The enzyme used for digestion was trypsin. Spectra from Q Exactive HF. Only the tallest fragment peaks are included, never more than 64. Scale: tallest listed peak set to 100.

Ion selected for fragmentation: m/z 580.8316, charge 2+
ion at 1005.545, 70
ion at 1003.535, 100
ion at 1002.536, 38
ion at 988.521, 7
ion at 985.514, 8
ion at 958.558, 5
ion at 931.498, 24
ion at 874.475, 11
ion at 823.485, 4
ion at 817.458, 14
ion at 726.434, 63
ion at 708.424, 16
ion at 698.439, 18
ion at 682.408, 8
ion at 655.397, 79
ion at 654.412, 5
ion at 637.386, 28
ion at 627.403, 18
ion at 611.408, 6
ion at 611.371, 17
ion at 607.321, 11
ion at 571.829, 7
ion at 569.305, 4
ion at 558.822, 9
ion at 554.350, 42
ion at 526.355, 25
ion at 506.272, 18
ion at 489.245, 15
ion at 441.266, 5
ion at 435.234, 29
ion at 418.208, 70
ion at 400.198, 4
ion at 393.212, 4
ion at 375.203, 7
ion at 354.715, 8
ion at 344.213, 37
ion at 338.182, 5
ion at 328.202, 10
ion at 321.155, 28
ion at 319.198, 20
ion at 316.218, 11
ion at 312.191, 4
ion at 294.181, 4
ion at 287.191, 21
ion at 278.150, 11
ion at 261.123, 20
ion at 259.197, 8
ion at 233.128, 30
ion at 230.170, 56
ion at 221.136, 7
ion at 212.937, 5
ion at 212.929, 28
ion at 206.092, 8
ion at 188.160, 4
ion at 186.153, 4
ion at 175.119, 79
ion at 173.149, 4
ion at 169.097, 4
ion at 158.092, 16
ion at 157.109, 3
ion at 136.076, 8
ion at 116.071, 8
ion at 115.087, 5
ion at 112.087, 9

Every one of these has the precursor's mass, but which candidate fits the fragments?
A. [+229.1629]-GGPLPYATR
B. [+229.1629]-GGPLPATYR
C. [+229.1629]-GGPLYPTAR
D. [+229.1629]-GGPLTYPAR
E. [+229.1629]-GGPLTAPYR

Selected: E, [+229.1629]-GGPLTAPYR. Looking at matched b and y ions, we get 8 for A, 10 for B, 8 for C, 10 for D and 14 for E.

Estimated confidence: 0.99
Marked peaks:
112.09	imm R-NH3
136.08	imm Y
157.11	y1-H2O
158.09	y1-NH3
169.10	internal AP
175.12	y1
230.17	whole tag
233.13	internal PY-CO
259.20	a1
261.12	internal PY
287.19	b1
294.18	internal PLT-H2O
312.19	internal PLT
316.22	a2
321.16	y2-NH3
338.18	y2
344.21	b2
418.21	y3-NH3
435.23	y3
441.27	b3
489.25	y4-NH3
506.27	y4
526.36	a4
554.35	b4
571.83	precursor-H2O++
607.32	y5
627.40	a5
637.39	b5-H2O
655.40	b5
698.44	a6
708.42	b6-H2O
726.43	b6
817.46	y7
823.49	b7
874.48	y8